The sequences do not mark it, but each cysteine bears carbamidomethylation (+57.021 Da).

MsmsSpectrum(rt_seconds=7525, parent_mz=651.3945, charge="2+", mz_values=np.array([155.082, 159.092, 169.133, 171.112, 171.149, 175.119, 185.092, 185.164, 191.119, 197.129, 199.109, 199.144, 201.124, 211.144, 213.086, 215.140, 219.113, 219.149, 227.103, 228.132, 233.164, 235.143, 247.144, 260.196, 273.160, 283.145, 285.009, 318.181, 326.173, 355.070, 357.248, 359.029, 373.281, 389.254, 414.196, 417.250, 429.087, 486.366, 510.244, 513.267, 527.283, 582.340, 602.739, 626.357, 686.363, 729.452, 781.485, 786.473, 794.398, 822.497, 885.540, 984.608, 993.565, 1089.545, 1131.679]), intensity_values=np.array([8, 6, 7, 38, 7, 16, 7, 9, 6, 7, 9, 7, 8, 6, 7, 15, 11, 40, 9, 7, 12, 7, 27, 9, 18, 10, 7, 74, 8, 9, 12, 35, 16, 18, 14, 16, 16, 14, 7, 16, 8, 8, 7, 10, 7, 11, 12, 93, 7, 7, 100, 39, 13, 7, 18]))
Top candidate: VAFVVGNEILIK
Conf.: almost certain, 99%
Monoisotopic mass: 1300.7755 Da
Mass error: -0.8 ppm
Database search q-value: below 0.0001
Protein: Aminotransferase (aspC2, O67864)
Location: 259-270
Protein's organism: Aquifex aeolicus
Neutral mass: 1300.774 Da
Labelled peaks: {"171.112": "b2", "171.149": "int. VV-CO", "191.119": "int. AF-CO", "199.144": "int. VV", "219.113": "int. AF", "219.149": "int. FV-CO", "247.144": "int. FV", "260.196": "y2", "318.181": "b3", "373.281": "y3", "389.254": "a4", "414.196": "int. GNEI", "417.250": "b4", "486.366": "y4", "729.452": "y6", "786.473": "y7", "885.540": "y8", "984.608": "y9", "1131.679": "y10"}

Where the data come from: Derived from Aquifex aeolicus. Experimental condition: strain: VF5; material: cells; medium: SME mineral medium with H2/CO2 and thiosulfate; time: late exponential phase; extract: soluble fraction. The proteins underwent trypsin digestion. Data were collected with HCD fragmentation on Q Exactive.